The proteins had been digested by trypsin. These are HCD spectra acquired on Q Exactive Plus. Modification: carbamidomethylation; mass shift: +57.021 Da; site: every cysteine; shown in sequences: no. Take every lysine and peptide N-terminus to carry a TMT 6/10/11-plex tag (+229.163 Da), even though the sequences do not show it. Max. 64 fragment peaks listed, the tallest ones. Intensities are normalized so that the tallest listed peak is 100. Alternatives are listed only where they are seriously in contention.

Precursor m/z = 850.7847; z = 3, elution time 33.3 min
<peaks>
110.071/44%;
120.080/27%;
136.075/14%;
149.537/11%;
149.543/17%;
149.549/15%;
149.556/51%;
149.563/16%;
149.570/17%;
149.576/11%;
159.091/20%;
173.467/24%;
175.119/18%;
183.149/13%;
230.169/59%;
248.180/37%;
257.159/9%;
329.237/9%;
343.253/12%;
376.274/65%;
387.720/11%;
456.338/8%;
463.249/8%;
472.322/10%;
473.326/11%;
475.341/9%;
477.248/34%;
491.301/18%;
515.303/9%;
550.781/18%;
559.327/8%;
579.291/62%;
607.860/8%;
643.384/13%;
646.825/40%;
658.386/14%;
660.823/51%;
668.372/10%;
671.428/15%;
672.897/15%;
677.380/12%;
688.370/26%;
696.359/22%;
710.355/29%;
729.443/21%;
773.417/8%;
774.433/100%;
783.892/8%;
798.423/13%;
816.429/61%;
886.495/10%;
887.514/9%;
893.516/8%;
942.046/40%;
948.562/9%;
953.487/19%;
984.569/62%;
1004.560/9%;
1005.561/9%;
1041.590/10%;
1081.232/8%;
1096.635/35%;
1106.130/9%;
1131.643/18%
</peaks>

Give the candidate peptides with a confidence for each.
ESLEQHFGYVFPLPWDK
Match confidence: secure

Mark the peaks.
  774.433 y4+
  376.274 y1+
  984.569 y6+
  579.291 b8++
  816.429 b5+
  230.169 whole tag
  660.823 b9++
  110.071 imm H
  477.248 b6++
  710.355 b10++
  120.080 imm F
  688.370 b4+
  159.091 imm W
  953.487 b6+
  1131.643 y7+
  550.781 b7++
  491.301 y2+
  136.075 imm Y
  798.423 b5-H2O+
  677.380 y3+
  387.720 y4++
  887.514 y5+
  783.892 b11++
  559.327 b3+

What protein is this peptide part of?
Cns1/TTC4 wheel domain-containing protein (CTHT_0038690, G0S8N2, Chaetomium thermophilum), residues 339 to 355.

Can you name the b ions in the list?
b3, b4, b5, b6, b7, b8, b9, b10 and b11.